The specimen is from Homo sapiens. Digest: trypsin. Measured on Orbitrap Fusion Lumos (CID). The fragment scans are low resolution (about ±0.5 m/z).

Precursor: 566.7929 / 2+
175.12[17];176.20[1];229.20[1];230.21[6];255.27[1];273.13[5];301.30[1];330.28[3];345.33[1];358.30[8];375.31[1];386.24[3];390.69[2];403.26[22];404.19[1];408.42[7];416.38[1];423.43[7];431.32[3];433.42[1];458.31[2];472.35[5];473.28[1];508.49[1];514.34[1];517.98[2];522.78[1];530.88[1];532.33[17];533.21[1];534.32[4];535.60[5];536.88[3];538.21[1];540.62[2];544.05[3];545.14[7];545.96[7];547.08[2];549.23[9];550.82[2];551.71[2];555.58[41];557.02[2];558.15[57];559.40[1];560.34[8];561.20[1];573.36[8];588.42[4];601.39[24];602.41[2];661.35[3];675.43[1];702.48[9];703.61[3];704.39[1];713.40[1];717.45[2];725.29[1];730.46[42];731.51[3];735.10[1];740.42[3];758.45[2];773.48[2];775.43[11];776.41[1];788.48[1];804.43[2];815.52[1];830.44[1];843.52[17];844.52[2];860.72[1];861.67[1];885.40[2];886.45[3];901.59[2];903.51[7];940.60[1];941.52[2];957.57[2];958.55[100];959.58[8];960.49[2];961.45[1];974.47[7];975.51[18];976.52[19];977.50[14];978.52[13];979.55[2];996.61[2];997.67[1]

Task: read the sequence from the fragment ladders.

For the precursor at m/z 566.7929 in charge state 2+, the neutral mass is 1131.571 Da.

Reading from the C-terminal end, the y series starts at water plus a proton (19.018):
y1 175.12: +156.10 = R
y3 403.26: +228.14 = a gap, perhaps D + L/I, or E + V, or M + P, or N + N
y4 532.33: +129.07 = E
y5 661.35: +129.02 = E
y6 775.43: +114.08 = N
Remainder from the last y ion to MH+: 357.15 = Q with the terminal +229.16

With a proton (1.007) as the starting point, the b ladder from the N-terminus reads:
b1 358.30: +357.29 = Q with the terminal +229.16
b2 472.35: +114.05 = N
b3 601.39: +129.04 = E
b4 730.46: +129.07 = E
b5 843.52: +113.06 = L/I
b6 958.55: +115.03 = D
Spacing between the final b ion and MH+ minus water: 156.02 = R

Sequence matched: (+229.16)-QNEELDR (theoretical mass 1131.572 Da). The mass differences alone cannot distinguish L from I.

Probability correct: 99%
Annotation: [(175.12, "y1"), (273.13, "y2-NH3"), (330.28, "a1"), (358.30, "b1"), (386.24, "y3-NH3"), (403.26, "y3"), (404.19, "y3 iso1"), (472.35, "b2"), (473.28, "b2 iso1"), (532.33, "y4"), (533.21, "y4 iso1"), (558.15, "precursor-H2O^2"), (573.36, "a3"), (601.39, "b3"), (602.41, "b3 iso1"), (661.35, "y5"), (702.48, "a4"), (730.46, "b4"), (731.51, "b4 iso1"), (758.45, "y6-NH3"), (775.43, "y6"), (776.41, "y6 iso1"), (843.52, "b5"), (844.52, "b5 iso1"), (941.52, "b6-NH3"), (958.55, "b6"), (959.58, "b6 iso1")]